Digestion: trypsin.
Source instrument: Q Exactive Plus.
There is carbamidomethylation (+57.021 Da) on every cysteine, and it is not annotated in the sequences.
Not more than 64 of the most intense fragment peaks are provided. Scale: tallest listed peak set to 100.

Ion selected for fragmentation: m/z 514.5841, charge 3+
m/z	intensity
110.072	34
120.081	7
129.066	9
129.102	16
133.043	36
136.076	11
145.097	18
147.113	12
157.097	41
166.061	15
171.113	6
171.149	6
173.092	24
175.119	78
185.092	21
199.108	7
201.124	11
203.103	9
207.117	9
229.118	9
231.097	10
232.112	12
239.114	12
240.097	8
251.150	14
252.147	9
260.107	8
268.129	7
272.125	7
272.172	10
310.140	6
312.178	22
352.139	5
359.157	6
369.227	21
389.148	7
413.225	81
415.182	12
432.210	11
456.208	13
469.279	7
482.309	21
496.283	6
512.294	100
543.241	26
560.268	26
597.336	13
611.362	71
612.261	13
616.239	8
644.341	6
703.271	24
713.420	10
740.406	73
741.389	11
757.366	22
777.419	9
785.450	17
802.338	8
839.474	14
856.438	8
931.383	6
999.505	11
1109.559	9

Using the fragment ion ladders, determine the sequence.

The precursor appears at m/z 514.5841 with charge 3+; its neutral mass is 1540.730 Da.

y series, reading in from the C-terminus, initial value water plus a proton (19.018):
y1 175.119: +156.101 = R
y2 312.178: +137.059 = H
y3 413.225: +101.047 = T
y4 512.294: +99.069 = V
y5 611.362: +99.068 = V
y6 740.406: +129.044 = E
y7 839.474: +99.068 = V
y8 999.505: +160.031 = C(+57.02)
Going from the last y ion to the whole peptide (MH+): 542.23 = an open gap

b ladder, read from the N-terminal end, beginning with a proton (1.007):
b2 185.092: +184.085 = a gap that may be P + S (this step gives no order)
b4 415.182: +230.090 = a gap that may be E + T, or M + V (this step gives no order)
b5 543.241: +128.059 = Q
b6 703.271: +160.030 = C(+57.02)
b7 802.338: +99.067 = V
b8 931.383: +129.045 = E

Partial sequence: <184.085><230.090>QCVEVVTHR.

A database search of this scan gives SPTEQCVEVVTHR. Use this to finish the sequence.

184.085 = SP (calculated 184.085)
230.090 = TE (calculated 230.090)
Total: 1540.730 Da calculated, 1540.730 Da from the precursor.

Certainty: 95%
Ion assignments: 110.07 (immonium H), 133.04 (immonium C(cam)), 157.10 (a2), 171.11 (int(PT-CO)), 175.12 (y1), 185.09 (b2), 199.11 (int(PT)), 201.12 (int(VT)), 203.10 (int(TE-CO)), 207.12 (y3^2), 229.12 (int(VE)), 231.10 (int(TE)), 232.11 (int(CV-CO)), 239.11 (int(TH)), 260.11 (int(CV)), 268.13 (b3-H2O), 312.18 (y2), 359.16 (int(TEQ)), 389.15 (int(CVE)), 413.23 (y3), 415.18 (b4), 456.21 (int(PTEQ)), 512.29 (y4), 543.24 (b5), 611.36 (y5), 616.24 (int(PTEQC)), 703.27 (b6), 740.41 (y6), 802.34 (b7), 839.47 (y7), 931.38 (b8), 999.51 (y8), 1109.56 (y9-H2O)
Probably co-isolated: TAVCDIPPR, 2+, precursor 514.76. Ions: 173.09 (b2), 272.17 (y2), 369.23 (y3), 482.31 (y4), 597.34 (y5), 757.37 (y6), 856.44 (y7)